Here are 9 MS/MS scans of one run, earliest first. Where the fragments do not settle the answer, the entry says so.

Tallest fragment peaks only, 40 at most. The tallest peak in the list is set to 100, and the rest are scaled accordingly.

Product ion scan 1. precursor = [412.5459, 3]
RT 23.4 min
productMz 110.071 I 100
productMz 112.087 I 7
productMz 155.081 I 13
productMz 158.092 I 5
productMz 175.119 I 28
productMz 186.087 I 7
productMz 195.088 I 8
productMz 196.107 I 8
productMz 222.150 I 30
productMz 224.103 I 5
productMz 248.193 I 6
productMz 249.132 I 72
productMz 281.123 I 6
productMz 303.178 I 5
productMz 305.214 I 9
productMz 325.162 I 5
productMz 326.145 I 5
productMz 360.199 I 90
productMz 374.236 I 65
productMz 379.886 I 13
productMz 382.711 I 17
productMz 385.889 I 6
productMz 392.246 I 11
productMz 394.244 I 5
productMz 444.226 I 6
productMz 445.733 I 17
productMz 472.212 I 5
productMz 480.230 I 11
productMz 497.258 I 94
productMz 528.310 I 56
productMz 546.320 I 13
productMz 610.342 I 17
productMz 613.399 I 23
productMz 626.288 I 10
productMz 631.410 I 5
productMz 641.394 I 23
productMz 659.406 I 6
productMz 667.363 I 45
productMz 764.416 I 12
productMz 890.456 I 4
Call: (+304.21)-GGWGGGGGGGGR [uncertain, 60%]
Peak labels: y1 (175.119), b8 (890.456), y1-NH3 (158.092), immonium R-NH3 (112.087), whole tag (305.214)

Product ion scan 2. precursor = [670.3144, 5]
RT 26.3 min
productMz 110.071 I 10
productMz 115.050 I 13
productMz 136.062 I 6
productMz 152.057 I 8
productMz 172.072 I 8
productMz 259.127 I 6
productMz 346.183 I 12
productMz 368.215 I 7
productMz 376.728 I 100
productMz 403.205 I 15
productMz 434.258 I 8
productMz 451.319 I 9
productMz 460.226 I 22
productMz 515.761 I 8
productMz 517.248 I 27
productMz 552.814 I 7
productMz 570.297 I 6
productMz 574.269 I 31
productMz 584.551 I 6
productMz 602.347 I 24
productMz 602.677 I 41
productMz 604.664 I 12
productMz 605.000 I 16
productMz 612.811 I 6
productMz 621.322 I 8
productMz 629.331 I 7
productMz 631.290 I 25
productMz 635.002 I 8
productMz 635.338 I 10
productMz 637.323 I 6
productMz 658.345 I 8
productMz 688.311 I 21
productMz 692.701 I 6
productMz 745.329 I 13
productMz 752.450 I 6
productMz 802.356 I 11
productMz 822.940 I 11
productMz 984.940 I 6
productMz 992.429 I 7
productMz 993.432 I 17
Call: (+304.21)-RAHT(+79.97)PTPGIYM(+15.99)GRPTHSGGGGGGGGGGGGGGGGR [favoured, 80%]; or (+304.21)-RAHTPT(+79.97)PGIYM(+15.99)GRPTHSGGGGGGGGGGGGGGGGR [outside chance, 10%]
Peak labels (best match): y4 (346.183), y5 (403.205), y6 (460.226), y7 (517.248), y7++ (259.127), y8 (574.269), y9 (631.290), y10 (688.311), y11 (745.329), y12 (802.356), b9++ (658.345), b4-H3PO4 (752.450), b4-H3PO4++ (376.728), b6-H2O++ (515.761), b8-H3PO4++ (552.814), internal-GG (115.050), internal-GGG (172.072), internal-PTPGIY (629.331), immonium H (110.071)

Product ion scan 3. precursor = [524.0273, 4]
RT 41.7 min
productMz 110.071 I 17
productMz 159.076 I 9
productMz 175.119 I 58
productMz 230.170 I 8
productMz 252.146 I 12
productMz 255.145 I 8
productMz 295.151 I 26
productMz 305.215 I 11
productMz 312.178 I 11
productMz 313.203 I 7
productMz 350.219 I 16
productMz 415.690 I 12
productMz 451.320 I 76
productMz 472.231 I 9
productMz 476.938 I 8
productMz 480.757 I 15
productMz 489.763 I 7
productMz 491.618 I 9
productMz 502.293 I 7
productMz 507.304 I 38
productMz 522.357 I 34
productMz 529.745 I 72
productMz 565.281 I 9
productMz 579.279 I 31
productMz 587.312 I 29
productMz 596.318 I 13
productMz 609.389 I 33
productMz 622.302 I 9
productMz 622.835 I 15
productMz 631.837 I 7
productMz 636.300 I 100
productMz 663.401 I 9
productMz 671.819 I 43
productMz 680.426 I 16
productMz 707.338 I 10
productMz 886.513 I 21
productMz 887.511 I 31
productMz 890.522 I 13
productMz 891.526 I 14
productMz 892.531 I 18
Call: (+304.21)-S(+79.97)RSDIDVNAAASAK(+304.21) [favoured, 70%]; or (+304.21)-SRS(+79.97)DIDVNAAASAK(+304.21) [outside chance, 30%]
Peak labels (best match): y1 (451.320), y2 (522.357), y3 (609.389), y4 (680.426), b4++ (415.690), b5++ (472.231), b6++ (529.745), b7++ (579.279), b8++ (636.300), b9++ (671.819), b10++ (707.338), y4-NH3 (663.401), b6-H3PO4++ (480.757), b8-H3PO4++ (587.312), b9-H3PO4++ (622.835), internal-AS (159.076), whole tag (305.215)

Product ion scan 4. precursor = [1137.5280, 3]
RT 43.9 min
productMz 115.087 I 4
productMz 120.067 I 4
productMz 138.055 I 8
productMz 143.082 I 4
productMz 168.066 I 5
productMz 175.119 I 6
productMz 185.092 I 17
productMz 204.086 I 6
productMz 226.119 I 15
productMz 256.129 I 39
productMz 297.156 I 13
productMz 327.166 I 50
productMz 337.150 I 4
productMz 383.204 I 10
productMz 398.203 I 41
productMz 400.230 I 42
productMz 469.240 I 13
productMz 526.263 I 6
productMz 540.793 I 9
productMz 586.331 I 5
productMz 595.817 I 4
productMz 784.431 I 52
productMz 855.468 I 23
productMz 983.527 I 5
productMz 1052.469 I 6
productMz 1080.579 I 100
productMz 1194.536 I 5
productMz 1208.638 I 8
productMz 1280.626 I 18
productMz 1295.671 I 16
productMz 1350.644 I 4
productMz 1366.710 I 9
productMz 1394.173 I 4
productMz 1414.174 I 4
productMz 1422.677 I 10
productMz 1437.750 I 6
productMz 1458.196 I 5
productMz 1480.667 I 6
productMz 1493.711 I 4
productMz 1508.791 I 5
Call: (+42.01)-AAAAAAGSGT(+79.97)PREEEGPAGEAAASQPQAPTSVPGAR [probable, 90%]; or (+42.01)-AAAAAAGS(+79.97)GTPREEEGPAGEAAASQPQAPTSVPGAR [outside chance, 5%]
Formula: C137H221N44O56P; Calculated mass: 3409.5536 Da; Precursor error: +2.5 ppm; Explained intensity: 92%; Bond coverage: 19 of 35
Peak labels (best match): y1 (175.119), y4 (400.230), y6 (586.331), y8 (784.431), y9 (855.468), y10 (983.527), y11 (1080.579), y11++ (540.793), y12 (1208.638), y13 (1295.671), y14 (1366.710), y15 (1437.750), y16 (1508.791), y26++ (1280.626), b2 (185.092), b3 (256.129), b4 (327.166), b5 (398.203), b6 (469.240), b7 (526.263), y4-NH3 (383.204), y12-H2O++ (595.817), y28-H3PO4++ (1350.644), y29-H3PO4++ (1394.173), y30-H3PO4++ (1422.677), y31-H3PO4++ (1458.196), y32-H3PO4++ (1493.711), internal-AA-CO (115.087), internal-AA (143.082), internal-QP (226.119), internal-PQA (297.156)

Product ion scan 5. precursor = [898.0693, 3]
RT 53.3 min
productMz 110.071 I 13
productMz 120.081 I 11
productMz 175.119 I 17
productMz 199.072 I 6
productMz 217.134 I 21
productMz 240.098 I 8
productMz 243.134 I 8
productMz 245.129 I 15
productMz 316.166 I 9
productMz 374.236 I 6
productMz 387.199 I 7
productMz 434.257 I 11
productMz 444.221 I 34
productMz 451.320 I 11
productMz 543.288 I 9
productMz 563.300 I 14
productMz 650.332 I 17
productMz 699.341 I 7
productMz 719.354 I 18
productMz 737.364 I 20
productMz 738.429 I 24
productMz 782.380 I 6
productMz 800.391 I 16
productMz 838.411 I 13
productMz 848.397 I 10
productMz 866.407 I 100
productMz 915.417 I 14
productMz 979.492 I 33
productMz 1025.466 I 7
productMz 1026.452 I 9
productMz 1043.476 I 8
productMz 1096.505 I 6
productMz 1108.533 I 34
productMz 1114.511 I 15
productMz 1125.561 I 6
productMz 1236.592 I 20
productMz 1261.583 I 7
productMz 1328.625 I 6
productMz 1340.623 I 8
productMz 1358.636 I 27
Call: (+304.21)-EESSELEQPFAQDTS(+79.97)SVGPDR [uncertain, 55%]; or (+304.21)-EESSELEQPFAQDTSS(+79.97)VGPDR [uncertain, 40%]
Peak labels (best match): y1 (175.119), y3 (387.199), y4 (444.221), y5 (543.288), b1 (434.257), b2 (563.300), b3 (650.332), b4 (737.364), b5 (866.407), b6 (979.492), b7 (1108.533), b8 (1236.592), y7-H3PO4 (699.341), y8-H3PO4 (800.391), y9-H3PO4 (915.417), y10-H3PO4 (1043.476), y11-H3PO4 (1114.511), y12-H3PO4 (1261.583), y13-H3PO4 (1358.636), b4-H2O (719.354), b5-H2O (848.397), a5 (838.411), internal-PF-CO (217.134), internal-EL (243.134), internal-PF (245.129), internal-PFA (316.166), immonium F (120.081)

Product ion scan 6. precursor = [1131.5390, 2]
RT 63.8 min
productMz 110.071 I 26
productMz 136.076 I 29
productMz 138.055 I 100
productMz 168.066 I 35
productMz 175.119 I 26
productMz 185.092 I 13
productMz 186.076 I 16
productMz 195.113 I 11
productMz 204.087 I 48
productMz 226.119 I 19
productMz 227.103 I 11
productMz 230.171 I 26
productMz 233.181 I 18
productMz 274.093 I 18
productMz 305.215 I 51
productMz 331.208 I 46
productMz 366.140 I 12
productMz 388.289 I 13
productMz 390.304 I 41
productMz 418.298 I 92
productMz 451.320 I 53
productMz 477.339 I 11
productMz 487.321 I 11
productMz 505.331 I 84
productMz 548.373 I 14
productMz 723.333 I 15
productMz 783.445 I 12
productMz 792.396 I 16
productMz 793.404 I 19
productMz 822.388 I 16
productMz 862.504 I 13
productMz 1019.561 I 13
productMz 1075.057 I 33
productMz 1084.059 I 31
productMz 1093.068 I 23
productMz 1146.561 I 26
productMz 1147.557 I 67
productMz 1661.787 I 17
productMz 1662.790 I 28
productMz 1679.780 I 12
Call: (+304.21)-LSPPYSS(+79.97)PQEFAQDVGR [favoured, 70%]; or (+304.21)-LSPPYS(+79.97)SPQEFAQDVGR [outside chance, 15%]
Peak labels (best match): y1 (175.119), y3 (331.208), y7 (792.396), y10 (1146.561), b1 (418.298), b2 (505.331), b5 (862.504), b2-H2O (487.321), a1 (390.304), a2 (477.339), immonium Y (136.076), whole tag (305.215)

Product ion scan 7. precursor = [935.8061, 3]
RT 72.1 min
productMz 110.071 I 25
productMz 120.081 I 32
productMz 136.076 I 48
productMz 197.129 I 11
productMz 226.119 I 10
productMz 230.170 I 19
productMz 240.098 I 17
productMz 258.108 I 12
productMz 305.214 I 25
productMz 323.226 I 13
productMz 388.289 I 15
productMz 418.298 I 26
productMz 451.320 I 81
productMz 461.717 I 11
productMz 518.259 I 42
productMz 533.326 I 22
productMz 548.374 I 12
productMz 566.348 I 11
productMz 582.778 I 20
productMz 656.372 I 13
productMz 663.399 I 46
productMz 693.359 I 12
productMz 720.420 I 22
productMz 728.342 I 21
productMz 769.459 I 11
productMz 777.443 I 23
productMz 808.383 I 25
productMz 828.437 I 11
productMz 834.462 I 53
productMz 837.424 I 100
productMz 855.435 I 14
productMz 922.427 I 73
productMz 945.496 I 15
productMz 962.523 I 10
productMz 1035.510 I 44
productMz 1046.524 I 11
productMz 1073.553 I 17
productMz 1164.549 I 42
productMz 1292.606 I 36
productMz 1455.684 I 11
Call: (+304.21)-IDC(+57.02)DNLEQYFIQQGGGPDK(+304.21) [secure, 99%]
Formula: C110[13C]14H191N27[15N]4O40S; Calculated mass: 2804.3936 Da; Precursor error: +1.0 ppm; Explained intensity: 66%; Bond coverage: 16 of 18
Peak labels: y1 (451.320), y2 (566.348), y3 (663.399), y4 (720.420), y5 (777.443), y6 (834.462), y7 (962.523), b1 (418.298), b2 (533.326), b3 (693.359), b4 (808.383), b5 (922.427), b6 (1035.510), b7 (1164.549), b8 (1292.606), b9 (1455.684), y7-NH3 (945.496), y8-NH3 (1073.553), internal-EQ-H2O (240.098), internal-EQ (258.108), immonium F (120.081), immonium Y (136.076), whole tag (305.214)

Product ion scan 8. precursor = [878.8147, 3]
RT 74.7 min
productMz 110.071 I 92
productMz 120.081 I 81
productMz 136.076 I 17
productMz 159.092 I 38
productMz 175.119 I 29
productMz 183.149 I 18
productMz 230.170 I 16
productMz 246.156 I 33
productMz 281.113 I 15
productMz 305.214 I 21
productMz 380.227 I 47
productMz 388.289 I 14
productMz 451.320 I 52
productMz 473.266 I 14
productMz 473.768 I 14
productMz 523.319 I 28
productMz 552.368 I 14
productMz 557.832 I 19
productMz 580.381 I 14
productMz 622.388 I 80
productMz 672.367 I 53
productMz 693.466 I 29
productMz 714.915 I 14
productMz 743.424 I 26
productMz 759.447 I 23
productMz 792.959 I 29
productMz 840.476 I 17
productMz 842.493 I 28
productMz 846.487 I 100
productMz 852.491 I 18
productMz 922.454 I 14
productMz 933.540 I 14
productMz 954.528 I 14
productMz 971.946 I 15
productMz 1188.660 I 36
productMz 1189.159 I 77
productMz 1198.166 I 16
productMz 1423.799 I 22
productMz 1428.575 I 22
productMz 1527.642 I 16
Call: (+304.21)-LLSRPQDALEGVVLS(+79.97)PSLEAR [uncertain, 60%]
Peak labels: y1 (175.119), y2 (246.156), y6 (672.367), b7++ (557.832), y17-NH3++ (922.454), whole tag (305.214)

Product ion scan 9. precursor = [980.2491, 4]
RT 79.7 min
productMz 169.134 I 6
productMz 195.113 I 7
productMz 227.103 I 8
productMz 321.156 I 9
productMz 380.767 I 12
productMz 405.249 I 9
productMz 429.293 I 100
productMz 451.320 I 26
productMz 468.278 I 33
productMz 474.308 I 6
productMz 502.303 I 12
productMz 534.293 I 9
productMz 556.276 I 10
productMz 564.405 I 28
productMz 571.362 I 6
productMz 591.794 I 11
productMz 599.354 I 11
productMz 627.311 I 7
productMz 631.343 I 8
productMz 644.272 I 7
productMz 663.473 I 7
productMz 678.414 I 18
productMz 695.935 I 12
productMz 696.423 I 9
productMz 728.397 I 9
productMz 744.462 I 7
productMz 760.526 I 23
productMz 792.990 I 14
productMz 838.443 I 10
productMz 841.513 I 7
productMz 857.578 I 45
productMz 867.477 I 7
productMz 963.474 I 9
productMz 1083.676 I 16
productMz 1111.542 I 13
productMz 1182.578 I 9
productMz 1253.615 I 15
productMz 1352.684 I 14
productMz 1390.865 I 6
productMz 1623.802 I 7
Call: (+304.21)-YPLC(+57.02)SADAAVSTT(+79.97)PPGS(+79.97)PPPPPPLPEPPVLK(+304.21) [uncertain, 60%]; or (+304.21)-YPLC(+57.02)SADAAVST(+79.97)TPPGS(+79.97)PPPPPPLPEPPVLK(+304.21) [outside chance, 20%]; or (+304.21)-YPLC(+57.02)SADAAVS(+79.97)TTPPGS(+79.97)PPPPPPLPEPPVLK(+304.21) [outside chance, 15%]
Peak labels (best match): y1 (451.320), y2 (564.405), y3 (663.473), y4 (760.526), y4++ (380.767), y5 (857.578), y5++ (429.293), y7 (1083.676), y10 (1390.865), y10++ (695.935), y11++ (744.462), y12++ (792.990), y13++ (841.513), b1 (468.278), b3 (678.414), b4 (838.443), b7 (1111.542), b8 (1182.578), b9 (1253.615), b10 (1352.684), b13-H3PO4 (1623.802), internal-PP (195.113), internal-PE (227.103), internal-PPPL (405.249), internal-PPPPL (502.303), internal-PPLPE (534.293), internal-PPPPPL (599.354), internal-PPPLPE (631.343), internal-PLC(+57.02)SAD (644.272)

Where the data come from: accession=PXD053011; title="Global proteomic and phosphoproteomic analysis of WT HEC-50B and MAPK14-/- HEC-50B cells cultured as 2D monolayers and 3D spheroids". This one is from Homo sapiens. Sample conditions: strain: HEC-50B; material: cells; time: 12 days culture; extract: phosphopeptides (Fe-NTA enrichment); mixed conditions: wild type and MAPK14 knockout, 2D monolayer and 3D spheroid; fraction: 2. Enzyme used for proteolysis: trypsin. Peptides were fragmented with HCD and the spectra were recorded on Orbitrap Exploris 480.